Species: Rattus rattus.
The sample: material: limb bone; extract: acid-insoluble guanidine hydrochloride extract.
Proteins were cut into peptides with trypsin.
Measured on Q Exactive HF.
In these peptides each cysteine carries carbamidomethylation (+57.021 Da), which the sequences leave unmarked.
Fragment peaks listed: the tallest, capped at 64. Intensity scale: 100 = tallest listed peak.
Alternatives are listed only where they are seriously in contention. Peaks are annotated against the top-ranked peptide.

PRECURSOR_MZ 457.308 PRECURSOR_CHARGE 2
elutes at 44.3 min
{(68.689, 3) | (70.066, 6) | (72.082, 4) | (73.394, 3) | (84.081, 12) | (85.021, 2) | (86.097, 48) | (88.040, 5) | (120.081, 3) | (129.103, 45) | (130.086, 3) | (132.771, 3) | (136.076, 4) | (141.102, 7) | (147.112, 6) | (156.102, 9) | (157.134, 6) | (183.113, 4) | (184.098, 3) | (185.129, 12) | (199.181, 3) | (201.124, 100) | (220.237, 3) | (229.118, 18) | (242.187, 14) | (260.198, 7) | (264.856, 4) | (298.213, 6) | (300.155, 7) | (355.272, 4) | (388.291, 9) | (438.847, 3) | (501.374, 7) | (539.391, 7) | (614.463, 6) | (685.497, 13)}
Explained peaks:
* 147.112 = y1 +K
* 260.198 = y2 +L
* 388.291 = y3 +K
* 501.374 = y4 +L
* 614.463 = y5 +L
* 685.497 = y6 +A
* 229.118 = b2 +DI
* 300.155 = b3 +A
* 129.103 = y1-H2O
* 130.086 = y1-NH3
* 242.187 = y2-H2O
* 88.040 = a1
* 201.124 = a2
* 157.134 = int. IA-CO
* 185.129 = int. IA
* 298.213 = int. IAL
* 355.272 = int. LLK
* 84.081 = K-NH3 immonium
* 86.097 = L/I immonium
Proposed peptides: {"DIALLKLK": 0.99}
Calculated mass: 912.6008 Da
Matched intensity: 82%
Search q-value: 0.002
Neutral mass: 912.601 Da